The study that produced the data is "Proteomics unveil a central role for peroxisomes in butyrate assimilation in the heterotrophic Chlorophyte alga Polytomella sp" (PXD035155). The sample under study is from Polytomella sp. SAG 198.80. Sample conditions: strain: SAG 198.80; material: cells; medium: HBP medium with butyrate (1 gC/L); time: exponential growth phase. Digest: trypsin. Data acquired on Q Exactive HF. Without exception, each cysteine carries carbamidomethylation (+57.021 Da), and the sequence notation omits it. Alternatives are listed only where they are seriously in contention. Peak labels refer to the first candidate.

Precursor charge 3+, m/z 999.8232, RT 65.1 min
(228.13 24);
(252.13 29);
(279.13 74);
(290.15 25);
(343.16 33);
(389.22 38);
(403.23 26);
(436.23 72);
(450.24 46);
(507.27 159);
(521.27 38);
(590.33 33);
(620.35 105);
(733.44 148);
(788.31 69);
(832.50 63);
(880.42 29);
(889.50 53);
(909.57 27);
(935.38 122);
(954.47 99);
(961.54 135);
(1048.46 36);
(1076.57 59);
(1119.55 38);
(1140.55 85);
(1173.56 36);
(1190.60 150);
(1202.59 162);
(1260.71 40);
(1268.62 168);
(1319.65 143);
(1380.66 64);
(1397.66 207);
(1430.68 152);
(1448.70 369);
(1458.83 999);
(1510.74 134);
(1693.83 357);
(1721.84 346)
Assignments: 436.23 y_4 | 507.27 y_5 | 620.35 y_6 | 733.44 y_7 | 832.50 y_8 | 961.54 y_9 | 1076.57 y_10 | 1190.60 y_11 | 1319.65 y_12 | 1448.70 y_13 | 403.23 b_4 | 1430.68 y_13-H2O | 290.15 int. AAF
What it could be:
  IAAFVPMDGCLNFIEENDEVLIAGFGR | highly likely
Chemical formula: C134H205N33O41S2
Calculated monoisotopic mass: 2996.4412 Da
Precursor error: +2.2 ppm
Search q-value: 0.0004
Measured neutral mass: 2996.448 Da